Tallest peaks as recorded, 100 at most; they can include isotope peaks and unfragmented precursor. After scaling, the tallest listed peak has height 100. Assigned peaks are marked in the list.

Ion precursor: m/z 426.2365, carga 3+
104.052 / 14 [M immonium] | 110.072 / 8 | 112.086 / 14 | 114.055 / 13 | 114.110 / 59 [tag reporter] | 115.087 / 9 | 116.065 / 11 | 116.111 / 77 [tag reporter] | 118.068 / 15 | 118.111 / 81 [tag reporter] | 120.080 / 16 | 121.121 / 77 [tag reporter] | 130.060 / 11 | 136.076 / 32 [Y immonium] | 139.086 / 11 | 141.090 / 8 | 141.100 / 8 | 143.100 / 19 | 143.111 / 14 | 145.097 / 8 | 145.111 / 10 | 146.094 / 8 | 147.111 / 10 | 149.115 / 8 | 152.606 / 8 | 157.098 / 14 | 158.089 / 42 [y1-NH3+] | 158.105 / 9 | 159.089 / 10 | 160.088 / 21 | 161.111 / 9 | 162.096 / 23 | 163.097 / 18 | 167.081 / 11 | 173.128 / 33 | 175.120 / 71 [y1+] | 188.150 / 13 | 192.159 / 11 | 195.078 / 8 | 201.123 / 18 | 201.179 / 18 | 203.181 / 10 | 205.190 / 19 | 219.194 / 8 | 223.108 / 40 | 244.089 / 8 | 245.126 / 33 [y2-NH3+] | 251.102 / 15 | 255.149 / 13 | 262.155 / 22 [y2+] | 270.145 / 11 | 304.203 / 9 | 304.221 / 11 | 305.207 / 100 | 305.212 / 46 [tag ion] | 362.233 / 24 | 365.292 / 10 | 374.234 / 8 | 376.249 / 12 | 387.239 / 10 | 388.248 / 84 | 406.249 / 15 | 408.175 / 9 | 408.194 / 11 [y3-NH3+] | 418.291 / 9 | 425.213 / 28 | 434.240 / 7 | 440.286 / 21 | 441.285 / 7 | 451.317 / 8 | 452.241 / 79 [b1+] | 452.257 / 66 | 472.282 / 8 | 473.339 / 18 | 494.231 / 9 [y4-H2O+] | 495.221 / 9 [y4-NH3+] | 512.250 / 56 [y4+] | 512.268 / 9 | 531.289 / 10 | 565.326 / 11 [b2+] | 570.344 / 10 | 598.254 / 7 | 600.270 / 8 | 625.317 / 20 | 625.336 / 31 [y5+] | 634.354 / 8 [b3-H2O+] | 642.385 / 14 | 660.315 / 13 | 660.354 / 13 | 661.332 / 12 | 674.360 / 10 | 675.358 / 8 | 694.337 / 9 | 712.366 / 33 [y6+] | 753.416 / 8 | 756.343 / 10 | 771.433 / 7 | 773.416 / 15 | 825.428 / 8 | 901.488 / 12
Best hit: (itraq8)-M(ox)ISLSYSR [90%]
Error: +6.0 ppm
Explained intensity: 40%
Backbone bonds with an ion: 6 of 7
Taxon: Felis catus

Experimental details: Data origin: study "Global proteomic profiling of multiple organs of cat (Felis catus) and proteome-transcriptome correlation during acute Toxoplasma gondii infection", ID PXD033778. Source species: Felis catus. Conditions of this sample: time: 7 days post-infection. Proteolytic enzyme: trypsin. Spectra from TripleTOF 5600.